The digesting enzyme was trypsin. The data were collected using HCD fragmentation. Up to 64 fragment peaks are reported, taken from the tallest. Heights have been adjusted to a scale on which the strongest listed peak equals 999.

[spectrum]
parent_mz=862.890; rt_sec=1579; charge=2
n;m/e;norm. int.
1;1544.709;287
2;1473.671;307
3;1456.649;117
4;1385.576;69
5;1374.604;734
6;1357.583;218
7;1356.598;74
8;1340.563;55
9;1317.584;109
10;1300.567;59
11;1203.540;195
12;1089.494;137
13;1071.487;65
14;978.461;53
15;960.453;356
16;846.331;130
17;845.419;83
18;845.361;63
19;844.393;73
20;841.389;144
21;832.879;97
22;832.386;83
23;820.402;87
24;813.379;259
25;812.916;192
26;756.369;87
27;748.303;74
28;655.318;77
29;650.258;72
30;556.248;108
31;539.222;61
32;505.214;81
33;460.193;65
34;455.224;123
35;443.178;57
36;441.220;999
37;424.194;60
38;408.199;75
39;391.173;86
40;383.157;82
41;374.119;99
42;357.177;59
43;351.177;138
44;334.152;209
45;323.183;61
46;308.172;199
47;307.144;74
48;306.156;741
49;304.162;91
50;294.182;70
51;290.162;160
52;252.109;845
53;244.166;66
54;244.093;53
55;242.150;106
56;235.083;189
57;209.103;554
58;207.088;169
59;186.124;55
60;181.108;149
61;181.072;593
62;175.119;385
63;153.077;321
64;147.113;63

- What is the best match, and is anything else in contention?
  (carb)-HAVGNNEFGTVDHER
Confidence: 99%
Other possibilities: none found

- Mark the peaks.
  y3 = 441.22; b2 = 252.11; y12 = 1374.60; b1 = 181.07; y1 = 175.12; y8 = 960.45; a1 = 153.08; y13 = 1473.67; y14 = 1544.71; y7 = 813.38; y12-17 = 1357.58; y10 = 1203.54; b3 = 351.18; y9 = 1089.49; y13-17 = 1456.65; y11 = 1317.58; y4 = 556.25; y2 = 304.16; y6 = 756.37; b5-17 = 505.21; y5 = 655.32; b4 = 408.20; b7-17 = 748.30; y12-18 = 1356.60; y9-18 = 1071.49; y4-17 = 539.22; a3 = 323.18; y3-17 = 424.19; y11-17 = 1300.57; NE internal = 244.09

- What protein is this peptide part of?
  [Pyruvate dehydrogenase [acetyl-transferring]]-phosphatase 1, mitochondrial (PDP1, Q9P0J1), residues 485 to 499.

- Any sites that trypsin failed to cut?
  There are none.

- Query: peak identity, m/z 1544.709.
  You are looking at y14 at m/z 1544.709, which corresponds to the last 14 residues (AVGNNEFGTVDHER), charge 1+.

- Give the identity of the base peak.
  m/z 441.220 is y3: the last 3 residues (HER), charge 1+.